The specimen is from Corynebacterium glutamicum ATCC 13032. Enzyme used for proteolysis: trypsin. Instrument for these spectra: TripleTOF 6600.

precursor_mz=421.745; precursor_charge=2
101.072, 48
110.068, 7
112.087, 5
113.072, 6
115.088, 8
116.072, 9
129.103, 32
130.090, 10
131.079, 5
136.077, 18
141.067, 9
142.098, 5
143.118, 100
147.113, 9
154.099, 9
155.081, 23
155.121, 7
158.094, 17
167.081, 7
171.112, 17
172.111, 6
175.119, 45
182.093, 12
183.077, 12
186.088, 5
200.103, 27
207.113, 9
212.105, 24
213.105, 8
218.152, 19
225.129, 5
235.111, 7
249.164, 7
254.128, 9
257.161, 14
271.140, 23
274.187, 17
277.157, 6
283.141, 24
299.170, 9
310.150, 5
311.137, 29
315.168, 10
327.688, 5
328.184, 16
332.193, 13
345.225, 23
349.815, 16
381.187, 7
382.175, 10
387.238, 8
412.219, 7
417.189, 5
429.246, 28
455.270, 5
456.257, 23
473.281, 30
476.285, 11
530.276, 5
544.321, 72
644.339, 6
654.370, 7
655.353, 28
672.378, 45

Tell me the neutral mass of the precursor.
841.475 Da, from (m/z − 1.00728) × 2.

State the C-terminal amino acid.
Arginine [R].

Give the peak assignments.
imm. Q	101.072
imm. R-NH3	112.087
a2	143.118
y1-NH3	158.094
b2	171.112
y1	175.119
internal QA	200.103
y2-NH3	257.161
internal AQA	271.140
y2	274.187
b3	299.170
y6-NH3++	328.184
y3	345.225
y4-H2O	455.270
y4-NH3	456.257
y4	473.281
y5	544.321
y6-NH3	655.353
y6	672.378

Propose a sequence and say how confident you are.
GLQAQAVR (high, 99%)

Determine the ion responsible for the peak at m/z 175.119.
The m/z 175.119 peak is y1, meaning the last residue (R), charge 1+.

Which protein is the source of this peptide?
Probable cold shock protein A (Cgl0308, Q8NTJ9), residues 58 to 65.